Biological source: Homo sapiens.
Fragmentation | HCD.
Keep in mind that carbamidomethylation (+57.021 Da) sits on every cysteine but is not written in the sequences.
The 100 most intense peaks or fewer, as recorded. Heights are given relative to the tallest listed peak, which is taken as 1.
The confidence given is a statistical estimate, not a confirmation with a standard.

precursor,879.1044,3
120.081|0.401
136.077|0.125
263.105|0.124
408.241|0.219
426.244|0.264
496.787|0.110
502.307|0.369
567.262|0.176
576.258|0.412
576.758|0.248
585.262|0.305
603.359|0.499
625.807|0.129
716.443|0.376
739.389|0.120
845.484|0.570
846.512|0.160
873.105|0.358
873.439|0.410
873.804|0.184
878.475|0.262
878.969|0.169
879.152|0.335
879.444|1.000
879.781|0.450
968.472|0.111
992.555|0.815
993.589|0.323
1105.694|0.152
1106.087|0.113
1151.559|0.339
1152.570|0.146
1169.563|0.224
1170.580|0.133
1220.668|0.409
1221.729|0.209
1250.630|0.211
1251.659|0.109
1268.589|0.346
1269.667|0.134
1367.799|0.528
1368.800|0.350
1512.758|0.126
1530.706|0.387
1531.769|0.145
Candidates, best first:
1. [+42.0106]-NRIPESGGDNSVFDIFELTGAARK	fairly high
Modifications: acetylation on the N-terminus
Formula: C114H179N33O39
Mass error: -4.7 ppm
Matched intensity: 52%
Observed mass: 2634.291 Da
What each peak is:
mz,ion
502.307,y5
603.359,y6
716.443,y7
845.484,y8
992.555,y9
496.787,y9^2
1220.668,y11
426.244,b3
739.389,b6
585.262,b11^2
1268.589,b12
1530.706,b14
408.241,b3-H2O
576.258,b11-H2O^2
873.105,prec-H2O^3
263.105,internal FD
120.081,immonium F
576.758,b11-H2O^2+i
873.439,prec-H2O^3+i